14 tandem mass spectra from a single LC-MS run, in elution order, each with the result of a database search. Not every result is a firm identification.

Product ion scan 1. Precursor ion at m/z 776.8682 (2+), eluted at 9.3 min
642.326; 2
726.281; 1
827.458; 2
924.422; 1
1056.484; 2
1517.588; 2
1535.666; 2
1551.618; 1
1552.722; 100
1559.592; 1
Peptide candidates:
  C(+57.02)YTTAEGKPTEAPK, 60%
Peak identities:
642.326; 2 ?
726.281; 1 b6+
827.458; 2 y8+
924.422; 1 ?
1056.484; 2 ?
1517.588; 2 ?
1535.666; 2 ?
1551.618; 1 ?
1552.722; 100 precursor+
1559.592; 1 ?

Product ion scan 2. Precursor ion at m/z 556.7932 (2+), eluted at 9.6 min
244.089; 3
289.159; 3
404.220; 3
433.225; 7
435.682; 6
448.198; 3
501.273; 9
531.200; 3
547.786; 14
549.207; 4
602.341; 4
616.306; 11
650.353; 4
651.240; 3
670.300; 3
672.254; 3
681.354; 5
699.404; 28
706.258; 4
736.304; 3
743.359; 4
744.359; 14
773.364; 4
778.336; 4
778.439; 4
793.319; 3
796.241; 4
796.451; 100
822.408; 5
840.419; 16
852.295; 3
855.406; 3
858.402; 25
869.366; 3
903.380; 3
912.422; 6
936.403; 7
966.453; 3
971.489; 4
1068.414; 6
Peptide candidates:
  SAGTPPPTGVTK, 90%
Theoretical neutral mass: 1111.5873 Da
Bond coverage: 3 of 11
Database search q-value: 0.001
Taxon: Periconia digitata
Peak identities:
244.089; 3 ?
289.159; 3 ?
404.220; 3 ?
433.225; 7 ?
435.682; 6 ?
448.198; 3 ?
501.273; 9 ?
531.200; 3 ?
547.786; 14 precursor-H2O++
549.207; 4 ?
602.341; 4 y6+
616.306; 11 ?
650.353; 4 ?
651.240; 3 ?
670.300; 3 ?
672.254; 3 ?
681.354; 5 ?
699.404; 28 y7+
706.258; 4 ?
736.304; 3 ?
743.359; 4 ?
744.359; 14 ?
773.364; 4 ?
778.336; 4 ?
778.439; 4 y8-H2O+
793.319; 3 ?
796.241; 4 ?
796.451; 100 y8+
822.408; 5 ?
840.419; 16 ?
852.295; 3 ?
855.406; 3 ?
858.402; 25 ?
869.366; 3 ?
903.380; 3 ?
912.422; 6 ?
936.403; 7 ?
966.453; 3 ?
971.489; 4 ?
1068.414; 6 ?

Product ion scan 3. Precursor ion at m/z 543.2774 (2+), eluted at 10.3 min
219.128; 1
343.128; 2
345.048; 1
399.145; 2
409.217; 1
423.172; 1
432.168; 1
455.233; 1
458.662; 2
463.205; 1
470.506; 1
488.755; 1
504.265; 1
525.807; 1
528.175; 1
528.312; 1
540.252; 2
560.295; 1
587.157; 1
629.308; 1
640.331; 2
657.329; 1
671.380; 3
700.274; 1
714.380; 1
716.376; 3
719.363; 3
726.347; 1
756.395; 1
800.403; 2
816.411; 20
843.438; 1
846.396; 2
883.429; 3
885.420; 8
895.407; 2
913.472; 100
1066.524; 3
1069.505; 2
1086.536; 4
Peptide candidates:
  ATPPSQESLR, 65%
Peak identities:
219.128; 1 ?
343.128; 2 ?
345.048; 1 ?
399.145; 2 ?
409.217; 1 ?
423.172; 1 ?
432.168; 1 ?
455.233; 1 ?
458.662; 2 ?
463.205; 1 ?
470.506; 1 ?
488.755; 1 ?
504.265; 1 ?
525.807; 1 ?
528.175; 1 ?
528.312; 1 ?
540.252; 2 ?
560.295; 1 ?
587.157; 1 ?
629.308; 1 ?
640.331; 2 ?
657.329; 1 ?
671.380; 3 ?
700.274; 1 ?
714.380; 1 ?
716.376; 3 ?
719.363; 3 y6+
726.347; 1 ?
756.395; 1 ?
800.403; 2 ?
816.411; 20 y7+
843.438; 1 ?
846.396; 2 ?
883.429; 3 ?
885.420; 8 ?
895.407; 2 ?
913.472; 100 y8+
1066.524; 3 ?
1069.505; 2 ?
1086.536; 4 ?

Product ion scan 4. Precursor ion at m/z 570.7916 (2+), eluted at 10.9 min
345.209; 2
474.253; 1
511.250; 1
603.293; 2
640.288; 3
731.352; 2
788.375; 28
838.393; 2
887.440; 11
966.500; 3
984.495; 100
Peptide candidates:
  GVPVGQEEPTK, 99%
Theoretical neutral mass: 1139.5823 Da
Bond coverage: 7 of 10
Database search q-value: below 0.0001
Taxon: Periconia digitata
Peak identities:
345.209; 2 y3+
474.253; 1 y4+
511.250; 1 internal PVGQE
603.293; 2 y5+
640.288; 3 internal PVGQEE
731.352; 2 y6+
788.375; 28 y7+
838.393; 2 ?
887.440; 11 y8+
966.500; 3 ?
984.495; 100 y9+

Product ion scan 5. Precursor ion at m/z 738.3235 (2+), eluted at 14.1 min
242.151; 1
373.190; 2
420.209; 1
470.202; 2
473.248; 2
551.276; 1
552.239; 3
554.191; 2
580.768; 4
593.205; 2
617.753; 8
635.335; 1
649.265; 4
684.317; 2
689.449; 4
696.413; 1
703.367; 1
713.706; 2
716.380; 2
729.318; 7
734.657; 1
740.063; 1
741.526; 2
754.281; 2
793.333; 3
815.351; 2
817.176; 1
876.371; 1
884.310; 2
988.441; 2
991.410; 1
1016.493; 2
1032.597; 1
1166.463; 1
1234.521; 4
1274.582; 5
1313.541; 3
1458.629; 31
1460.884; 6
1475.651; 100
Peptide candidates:
  QIMDGHQDAEGFK, 90%
Theoretical neutral mass: 1474.6511 Da
Bond coverage: 4 of 12
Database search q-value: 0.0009
Taxon: Periconia digitata
Peak identities:
242.151; 1 b2+
373.190; 2 b3+
420.209; 1 ?
470.202; 2 b4-H2O+
473.248; 2 ?
551.276; 1 y5+
552.239; 3 y10++
554.191; 2 ?
580.768; 4 ?
593.205; 2 ?
617.753; 8 y11++
635.335; 1 ?
649.265; 4 ?
684.317; 2 ?
689.449; 4 ?
696.413; 1 ?
703.367; 1 ?
713.706; 2 ?
716.380; 2 ?
729.318; 7 precursor-H2O++
734.657; 1 ?
740.063; 1 ?
741.526; 2 ?
754.281; 2 ?
793.333; 3 b7-NH3+
815.351; 2 ?
817.176; 1 ?
876.371; 1 ?
884.310; 2 ?
988.441; 2 y9+
991.410; 1 ?
1016.493; 2 ?
1032.597; 1 ?
1166.463; 1 ?
1234.521; 4 y11+
1274.582; 5 ?
1313.541; 3 ?
1458.629; 31 ?
1460.884; 6 ?
1475.651; 100 precursor+

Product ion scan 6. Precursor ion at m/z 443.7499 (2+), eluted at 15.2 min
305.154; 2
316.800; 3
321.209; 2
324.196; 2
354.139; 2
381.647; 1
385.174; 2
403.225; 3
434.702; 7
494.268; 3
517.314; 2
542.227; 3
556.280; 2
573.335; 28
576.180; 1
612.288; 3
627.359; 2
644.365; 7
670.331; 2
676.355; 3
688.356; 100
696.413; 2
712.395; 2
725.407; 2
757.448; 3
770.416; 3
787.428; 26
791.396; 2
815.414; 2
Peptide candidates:
  VVDGLVER, 99%
Theoretical neutral mass: 885.4920 Da
Bond coverage: 5 of 7
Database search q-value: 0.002
Taxon: Periconia digitata
Peak identities:
305.154; 2 ?
316.800; 3 ?
321.209; 2 ?
324.196; 2 ?
354.139; 2 ?
381.647; 1 ?
385.174; 2 ?
403.225; 3 y3+
434.702; 7 ?
494.268; 3 ?
517.314; 2 ?
542.227; 3 ?
556.280; 2 ?
573.335; 28 y5+
576.180; 1 ?
612.288; 3 ?
627.359; 2 ?
644.365; 7 ?
670.331; 2 ?
676.355; 3 ?
688.356; 100 y6+
696.413; 2 ?
712.395; 2 b7+
725.407; 2 ?
757.448; 3 ?
770.416; 3 y7-NH3+
787.428; 26 y7+
791.396; 2 ?
815.414; 2 ?

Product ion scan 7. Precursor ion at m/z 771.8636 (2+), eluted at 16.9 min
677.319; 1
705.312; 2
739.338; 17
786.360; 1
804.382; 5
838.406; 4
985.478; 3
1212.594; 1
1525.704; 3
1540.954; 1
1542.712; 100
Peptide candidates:
  GASDGGLFVPHSENR, 90%
Theoretical neutral mass: 1541.7223 Da
Bond coverage: 4 of 14
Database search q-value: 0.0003
Taxon: Periconia digitata
Peak identities:
677.319; 1 a8+
705.312; 2 b8+
739.338; 17 y6+
786.360; 1 b9-H2O+
804.382; 5 b9+
838.406; 4 y7+
985.478; 3 y8+
1212.594; 1 y11+
1525.704; 3 ?
1540.954; 1 ?
1542.712; 100 precursor+

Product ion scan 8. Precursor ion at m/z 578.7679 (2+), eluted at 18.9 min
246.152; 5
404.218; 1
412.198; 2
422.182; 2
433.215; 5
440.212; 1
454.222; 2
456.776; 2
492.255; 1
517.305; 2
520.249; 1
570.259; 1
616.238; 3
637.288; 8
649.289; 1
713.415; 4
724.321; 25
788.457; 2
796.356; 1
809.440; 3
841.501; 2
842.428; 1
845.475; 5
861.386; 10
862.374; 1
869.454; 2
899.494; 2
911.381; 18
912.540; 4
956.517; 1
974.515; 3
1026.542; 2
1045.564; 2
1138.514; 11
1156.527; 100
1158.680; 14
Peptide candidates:
  (-17.03)-QAIHSFEDAR, 99%
Theoretical neutral mass: 1155.5309 Da
Bond coverage: 5 of 9
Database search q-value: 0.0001
Taxon: Periconia digitata
Peak identities:
246.152; 5 y2+
404.218; 1 ?
412.198; 2 ?
422.182; 2 y7-H2O++
433.215; 5 b4+
440.212; 1 ?
454.222; 2 ?
456.776; 2 ?
492.255; 1 a5+
517.305; 2 ?
520.249; 1 b5+
570.259; 1 precursor-NH3++
616.238; 3 ?
637.288; 8 y5+
649.289; 1 ?
713.415; 4 ?
724.321; 25 y6+
788.457; 2 ?
796.356; 1 b7+
809.440; 3 ?
841.501; 2 ?
842.428; 1 ?
845.475; 5 ?
861.386; 10 y7+
862.374; 1 ?
869.454; 2 ?
899.494; 2 ?
911.381; 18 b8+
912.540; 4 ?
956.517; 1 ?
974.515; 3 ?
1026.542; 2 ?
1045.564; 2 ?
1138.514; 11 ?
1156.527; 100 precursor+
1158.680; 14 ?

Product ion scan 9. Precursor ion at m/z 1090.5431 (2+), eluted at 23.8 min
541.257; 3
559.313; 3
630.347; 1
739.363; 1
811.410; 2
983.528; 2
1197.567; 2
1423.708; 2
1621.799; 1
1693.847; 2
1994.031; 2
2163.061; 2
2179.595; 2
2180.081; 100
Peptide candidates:
  ADSITAPTPQNTPANAAPISSR, 90%
Theoretical neutral mass: 2179.0869 Da
Bond coverage: 6 of 21
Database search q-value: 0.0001
Taxon: Periconia digitata
Peak identities:
541.257; 3 b6-H2O+
559.313; 3 y5+
630.347; 1 y6+
739.363; 1 b8-H2O+
811.410; 2 y16++
983.528; 2 y10+
1197.567; 2 b12+
1423.708; 2 y14+
1621.799; 1 b17+
1693.847; 2 ?
1994.031; 2 y20+
2163.061; 2 ?
2179.595; 2 ?
2180.081; 100 precursor+

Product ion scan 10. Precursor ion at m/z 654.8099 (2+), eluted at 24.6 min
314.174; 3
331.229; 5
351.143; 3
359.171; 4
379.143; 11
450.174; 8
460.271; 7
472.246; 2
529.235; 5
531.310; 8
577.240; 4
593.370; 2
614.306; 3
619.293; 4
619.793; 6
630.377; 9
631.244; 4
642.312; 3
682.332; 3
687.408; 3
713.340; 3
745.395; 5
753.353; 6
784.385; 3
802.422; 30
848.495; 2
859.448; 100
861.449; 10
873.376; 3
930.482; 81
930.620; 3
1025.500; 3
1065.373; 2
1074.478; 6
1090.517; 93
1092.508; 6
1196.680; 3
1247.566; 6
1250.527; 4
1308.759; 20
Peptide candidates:
  AFC(+57.02)AGGDVAELAK, 99%
Theoretical neutral mass: 1307.6180 Da
Bond coverage: 10 of 12
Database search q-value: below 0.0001
Taxon: Periconia digitata
Peak identities:
314.174; 3 ?
331.229; 5 y3+
351.143; 3 a3+
359.171; 4 ?
379.143; 11 b3+
450.174; 8 b4+
460.271; 7 y4+
472.246; 2 ?
529.235; 5 ?
531.310; 8 y5+
577.240; 4 ?
593.370; 2 ?
614.306; 3 ?
619.293; 4 y12++
619.793; 6 ?
630.377; 9 y6+
631.244; 4 ?
642.312; 3 ?
682.332; 3 ?
687.408; 3 ?
713.340; 3 ?
745.395; 5 y7+
753.353; 6 ?
784.385; 3 ?
802.422; 30 y8+
848.495; 2 ?
859.448; 100 y9+
861.449; 10 ?
873.376; 3 ?
930.482; 81 y10+
930.620; 3 ?
1025.500; 3 ?
1065.373; 2 ?
1074.478; 6 ?
1090.517; 93 y11+
1092.508; 6 ?
1196.680; 3 ?
1247.566; 6 ?
1250.527; 4 ?
1308.759; 20 ?

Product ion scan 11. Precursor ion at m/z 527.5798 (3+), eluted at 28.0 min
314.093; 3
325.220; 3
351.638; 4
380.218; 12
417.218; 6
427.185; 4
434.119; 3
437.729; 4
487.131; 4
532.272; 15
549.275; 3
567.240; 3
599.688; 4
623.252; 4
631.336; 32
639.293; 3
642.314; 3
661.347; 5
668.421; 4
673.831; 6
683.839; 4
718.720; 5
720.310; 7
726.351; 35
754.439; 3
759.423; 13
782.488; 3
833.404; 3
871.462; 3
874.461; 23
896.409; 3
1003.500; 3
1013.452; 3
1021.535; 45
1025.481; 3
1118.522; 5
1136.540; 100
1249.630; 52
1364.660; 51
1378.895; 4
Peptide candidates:
  ESDLDFDKVDEIR, 99%
Theoretical neutral mass: 1579.7366 Da
Bond coverage: 9 of 12
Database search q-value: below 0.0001
Taxon: Periconia digitata
Peak identities:
314.093; 3 b3-H2O+
325.220; 3 ?
351.638; 4 ?
380.218; 12 y6++
417.218; 6 y10+++
427.185; 4 b4-H2O+
434.119; 3 ?
437.729; 4 y7++
487.131; 4 ?
532.272; 15 y4+
549.275; 3 ?
567.240; 3 ?
599.688; 4 ?
623.252; 4 ?
631.336; 32 y5+
639.293; 3 ?
642.314; 3 ?
661.347; 5 ?
668.421; 4 ?
673.831; 6 y11-H2O++
683.839; 4 ?
718.720; 5 ?
720.310; 7 ?
726.351; 35 y12++
754.439; 3 ?
759.423; 13 y6+
782.488; 3 ?
833.404; 3 ?
871.462; 3 ?
874.461; 23 y7+
896.409; 3 ?
1003.500; 3 y8-H2O+
1013.452; 3 ?
1021.535; 45 y8+
1025.481; 3 ?
1118.522; 5 y9-H2O+
1136.540; 100 y9+
1249.630; 52 y10+
1364.660; 51 y11+
1378.895; 4 ?

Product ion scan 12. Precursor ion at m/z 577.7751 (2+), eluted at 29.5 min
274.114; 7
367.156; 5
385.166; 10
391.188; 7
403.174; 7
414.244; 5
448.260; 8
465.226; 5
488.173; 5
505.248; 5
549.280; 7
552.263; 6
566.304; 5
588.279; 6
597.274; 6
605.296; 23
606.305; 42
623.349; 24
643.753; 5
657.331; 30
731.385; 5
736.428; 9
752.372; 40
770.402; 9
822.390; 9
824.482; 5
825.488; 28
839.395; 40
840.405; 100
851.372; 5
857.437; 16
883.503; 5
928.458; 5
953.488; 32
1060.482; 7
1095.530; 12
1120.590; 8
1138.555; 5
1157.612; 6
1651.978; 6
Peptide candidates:
  DSLSFGTWNK, 90%
Theoretical neutral mass: 1153.5404 Da
Bond coverage: 3 of 9
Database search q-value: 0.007
Taxon: Periconia digitata
Peak identities:
274.114; 7 ?
367.156; 5 ?
385.166; 10 b4-H2O+
391.188; 7 ?
403.174; 7 ?
414.244; 5 ?
448.260; 8 ?
465.226; 5 ?
488.173; 5 ?
505.248; 5 ?
549.280; 7 ?
552.263; 6 ?
566.304; 5 ?
588.279; 6 y5-NH3+
597.274; 6 ?
605.296; 23 y5+
606.305; 42 ?
623.349; 24 ?
643.753; 5 ?
657.331; 30 ?
731.385; 5 ?
736.428; 9 ?
752.372; 40 y6+
770.402; 9 ?
822.390; 9 y7-NH3+
824.482; 5 ?
825.488; 28 ?
839.395; 40 y7+
840.405; 100 ?
851.372; 5 ?
857.437; 16 ?
883.503; 5 ?
928.458; 5 ?
953.488; 32 ?
1060.482; 7 ?
1095.530; 12 ?
1120.590; 8 ?
1138.555; 5 ?
1157.612; 6 ?
1651.978; 6 ?

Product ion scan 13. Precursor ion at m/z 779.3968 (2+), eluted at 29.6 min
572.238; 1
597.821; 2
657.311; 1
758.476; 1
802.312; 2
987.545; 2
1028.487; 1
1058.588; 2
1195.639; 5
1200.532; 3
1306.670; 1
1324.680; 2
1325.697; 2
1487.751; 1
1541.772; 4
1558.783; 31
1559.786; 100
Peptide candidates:
  AYEHANDLLGDIVK, 60%
Peak identities:
572.238; 1 b5+
597.821; 2 y11++
657.311; 1 ?
758.476; 1 ?
802.312; 2 ?
987.545; 2 ?
1028.487; 1 ?
1058.588; 2 ?
1195.639; 5 ?
1200.532; 3 ?
1306.670; 1 y12-NH3+
1324.680; 2 ?
1325.697; 2 ?
1487.751; 1 ?
1541.772; 4 ?
1558.783; 31 ?
1559.786; 100 ?

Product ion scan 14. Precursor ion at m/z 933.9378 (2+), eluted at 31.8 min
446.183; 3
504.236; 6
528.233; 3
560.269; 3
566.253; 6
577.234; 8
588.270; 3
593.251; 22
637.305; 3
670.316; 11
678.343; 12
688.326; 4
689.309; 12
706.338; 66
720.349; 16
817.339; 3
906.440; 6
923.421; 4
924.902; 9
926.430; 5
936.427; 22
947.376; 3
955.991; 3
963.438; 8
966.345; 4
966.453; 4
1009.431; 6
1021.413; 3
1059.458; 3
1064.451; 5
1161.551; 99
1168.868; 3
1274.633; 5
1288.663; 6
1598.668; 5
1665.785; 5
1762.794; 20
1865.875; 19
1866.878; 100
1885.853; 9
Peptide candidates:
  TTNEFIPTGWSSVDANK, 90%
Theoretical neutral mass: 1865.8796 Da
Bond coverage: 6 of 16
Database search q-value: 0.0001
Taxon: Periconia digitata
Peak identities:
446.183; 3 b4+
504.236; 6 ?
528.233; 3 ?
560.269; 3 ?
566.253; 6 ?
577.234; 8 ?
588.270; 3 ?
593.251; 22 b5+
637.305; 3 ?
670.316; 11 ?
678.343; 12 a6+
688.326; 4 b6-H2O+
689.309; 12 b6-NH3+
706.338; 66 b6+
720.349; 16 y7+
817.339; 3 ?
906.440; 6 y8+
923.421; 4 ?
924.902; 9 ?
926.430; 5 ?
936.427; 22 ?
947.376; 3 ?
955.991; 3 ?
963.438; 8 y9+
966.345; 4 ?
966.453; 4 ?
1009.431; 6 ?
1021.413; 3 ?
1059.458; 3 ?
1064.451; 5 ?
1161.551; 99 y11+
1168.868; 3 ?
1274.633; 5 y12+
1288.663; 6 ?
1598.668; 5 ?
1665.785; 5 ?
1762.794; 20 ?
1865.875; 19 ?
1866.878; 100 precursor+
1885.853; 9 ?

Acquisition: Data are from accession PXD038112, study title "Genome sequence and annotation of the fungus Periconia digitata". Taxonomy: Periconia digitata. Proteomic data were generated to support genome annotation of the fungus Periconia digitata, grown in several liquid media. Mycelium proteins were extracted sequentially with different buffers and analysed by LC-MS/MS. Sample conditions: strain: Y3 (CNCM I-4278); material: mycelium. Proteolysis: trypsin. Mass spectrometer: timsTOF Pro.